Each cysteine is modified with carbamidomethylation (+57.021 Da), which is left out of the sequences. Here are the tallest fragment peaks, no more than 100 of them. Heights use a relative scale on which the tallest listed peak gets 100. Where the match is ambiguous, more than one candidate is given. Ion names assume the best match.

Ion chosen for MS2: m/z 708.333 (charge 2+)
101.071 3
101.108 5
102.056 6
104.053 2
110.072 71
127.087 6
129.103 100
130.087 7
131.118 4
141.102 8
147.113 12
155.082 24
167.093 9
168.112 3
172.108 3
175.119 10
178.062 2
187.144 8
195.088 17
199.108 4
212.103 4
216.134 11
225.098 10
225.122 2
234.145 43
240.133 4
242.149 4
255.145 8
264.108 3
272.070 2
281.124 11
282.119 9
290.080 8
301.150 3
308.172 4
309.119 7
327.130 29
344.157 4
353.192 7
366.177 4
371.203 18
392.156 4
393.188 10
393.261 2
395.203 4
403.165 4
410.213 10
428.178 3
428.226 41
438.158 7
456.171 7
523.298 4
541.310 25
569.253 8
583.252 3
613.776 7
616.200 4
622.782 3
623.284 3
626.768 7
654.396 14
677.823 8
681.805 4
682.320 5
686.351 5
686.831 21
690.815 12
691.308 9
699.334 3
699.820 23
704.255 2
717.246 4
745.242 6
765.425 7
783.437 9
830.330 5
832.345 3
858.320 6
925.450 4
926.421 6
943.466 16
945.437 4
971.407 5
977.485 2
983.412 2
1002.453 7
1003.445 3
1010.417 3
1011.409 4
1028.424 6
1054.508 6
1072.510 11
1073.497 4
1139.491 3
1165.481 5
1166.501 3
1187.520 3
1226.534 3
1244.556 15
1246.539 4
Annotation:
m/z 147.11: y(1) +K
m/z 234.15: y(2) +S
m/z 371.20: y(3) +H
m/z 428.23: y(4) +G
m/z 541.31: y(5) +L
m/z 654.40: y(6) +L
m/z 783.44: y(7) +E
m/z 943.47: y(8) +C
m/z 1072.51: y(9) +E
m/z 1244.56: y(11) +GD
m/z 622.78: y(11)++
m/z 172.11: b(1) +[Carbamyl]-K
m/z 344.16: b(3) +GD
m/z 129.10: y(1)-H2O
m/z 130.09: y(1)-NH3
m/z 216.13: y(2)-H2O
m/z 353.19: y(3)-H2O
m/z 410.21: y(4)-H2O
m/z 523.30: y(5)-H2O
m/z 765.43: y(7)-H2O
m/z 925.45: y(8)-H2O
m/z 1054.51: y(9)-H2O
m/z 613.78: y(11)-H2O++
m/z 212.10: b(2)-NH3
m/z 327.13: b(3)-NH3
m/z 456.17: b(4)-NH3
m/z 616.20: b(5)-NH3
m/z 745.24: b(6)-NH3
m/z 971.41: b(8)-NH3
m/z 583.25: b(10)-NH3++
m/z 626.77: b(11)-NH3++
m/z 699.33: precursor-H2O++
m/z 699.82: precursor-NH3++
m/z 167.09: int. GH-CO
m/z 195.09: int. GH
m/z 225.10: int. HS
m/z 264.11: int. GHS-H2O
m/z 272.07: int. EC-H2O
m/z 282.12: int. GHS
m/z 290.08: int. EC
m/z 308.17: int. LGH
m/z 395.20: int. LGHS
m/z 403.17: int. CEL
m/z 101.11: imm(K)
m/z 102.06: imm(E)
m/z 110.07: imm(H)
m/z 623.28: y(11)++ M+1
Best hit: [Carbamyl]-KGDECELLGHSK
Confidence: 0.99
Modifications: carbamylation on the N-terminus | Protein's organism: Homo sapiens | Precursor neutral mass: 1414.651 Da

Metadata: Species: Homo sapiens. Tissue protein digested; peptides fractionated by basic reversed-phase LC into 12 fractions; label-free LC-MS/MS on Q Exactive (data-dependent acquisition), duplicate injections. Experimental condition: material: lung tissue; clinical group: lung squamous cell carcinoma tumor; method: label-free LC-MS/MS, Q Exactive, basic reversed-phase fractionation; fraction: bRPLC fraction 11. Peptides were produced with trypsin as the protease. Ion dissociation was performed by HCD.